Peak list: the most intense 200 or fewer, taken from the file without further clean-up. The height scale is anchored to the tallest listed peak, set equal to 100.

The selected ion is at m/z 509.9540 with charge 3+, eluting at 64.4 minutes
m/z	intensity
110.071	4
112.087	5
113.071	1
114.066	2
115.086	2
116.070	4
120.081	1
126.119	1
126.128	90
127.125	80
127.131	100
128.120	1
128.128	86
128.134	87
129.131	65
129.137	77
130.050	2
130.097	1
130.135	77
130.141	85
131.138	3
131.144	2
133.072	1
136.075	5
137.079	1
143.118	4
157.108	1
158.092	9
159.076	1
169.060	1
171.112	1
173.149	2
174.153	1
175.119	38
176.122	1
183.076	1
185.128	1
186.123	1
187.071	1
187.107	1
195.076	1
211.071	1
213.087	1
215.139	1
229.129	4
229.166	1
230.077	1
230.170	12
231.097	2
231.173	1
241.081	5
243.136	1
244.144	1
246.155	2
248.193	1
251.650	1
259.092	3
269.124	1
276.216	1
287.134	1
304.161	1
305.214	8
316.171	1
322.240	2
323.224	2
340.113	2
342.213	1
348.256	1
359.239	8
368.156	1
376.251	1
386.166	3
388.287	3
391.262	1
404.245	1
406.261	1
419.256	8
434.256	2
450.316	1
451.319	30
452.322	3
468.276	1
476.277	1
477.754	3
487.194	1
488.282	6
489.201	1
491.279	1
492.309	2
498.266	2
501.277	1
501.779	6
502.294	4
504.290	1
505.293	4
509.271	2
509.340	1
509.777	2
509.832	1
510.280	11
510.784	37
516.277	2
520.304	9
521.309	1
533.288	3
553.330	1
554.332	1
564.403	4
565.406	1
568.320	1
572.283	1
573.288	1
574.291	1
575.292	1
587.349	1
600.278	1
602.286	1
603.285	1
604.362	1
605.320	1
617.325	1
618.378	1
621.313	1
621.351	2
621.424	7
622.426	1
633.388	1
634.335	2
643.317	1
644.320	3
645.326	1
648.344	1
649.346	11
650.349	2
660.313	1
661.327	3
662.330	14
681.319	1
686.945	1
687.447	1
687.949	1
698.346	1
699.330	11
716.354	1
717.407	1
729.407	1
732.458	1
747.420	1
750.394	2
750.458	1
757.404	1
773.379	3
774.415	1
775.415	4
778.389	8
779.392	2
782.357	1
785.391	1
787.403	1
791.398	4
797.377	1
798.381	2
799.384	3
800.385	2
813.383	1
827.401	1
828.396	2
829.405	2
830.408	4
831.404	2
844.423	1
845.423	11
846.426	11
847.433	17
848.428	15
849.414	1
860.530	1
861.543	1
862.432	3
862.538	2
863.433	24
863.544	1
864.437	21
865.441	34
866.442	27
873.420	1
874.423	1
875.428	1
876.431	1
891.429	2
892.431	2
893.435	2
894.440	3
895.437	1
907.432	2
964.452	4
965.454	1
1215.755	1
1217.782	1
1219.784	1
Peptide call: (tmtpro)-NTEEEGLK(tmtpro)
Certainty: 0.99
PTMs: a TMTpro tag on the N-terminus and a TMTpro tag on K8
Molecular formula: C53[13C]14H112N12[15N]4O23
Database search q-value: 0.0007
Source protein: Bcl-2-associated transcription factor 1 (BCLAF1, Q9NYF8)
Location: 430-437
Observed mass: 1526.840 Da
Order not shown by the fragments: none
Fragment ions: 451.32: y(1), 564.40: y(2), 621.42: y(3), 419.26: b(1), 520.30: b(2), 649.35: b(3), 778.39: b(4), 907.43: b(5), 964.45: b(6), 732.46: y(4)-H2O, 502.29: b(2)-H2O, 391.26: a(1), 492.31: a(2), 621.35: a(3), 750.39: a(4), 305.21: whole tag, 126.12: tag reporter, 126.13: tag reporter, 127.13: tag reporter, 127.13: tag reporter, 128.13: tag reporter, 128.13: tag reporter, 129.13: tag reporter, 129.14: tag reporter, 130.14: tag reporter, 130.14: tag reporter, 131.14: tag reporter, 131.14: tag reporter, 452.32: y(1) 13C, 521.31: b(2) 13C, 565.41: y(2) 13C, 622.43: y(3) 13C, 650.35: b(3) 13C, 779.39: b(4) 13C, 965.45: b(6) 13C

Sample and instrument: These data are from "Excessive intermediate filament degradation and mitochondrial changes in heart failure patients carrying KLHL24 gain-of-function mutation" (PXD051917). The sample is from Homo sapiens. Proteins were digested with trypsin. Fragmentation: HCD; instrument: Orbitrap Exploris 480.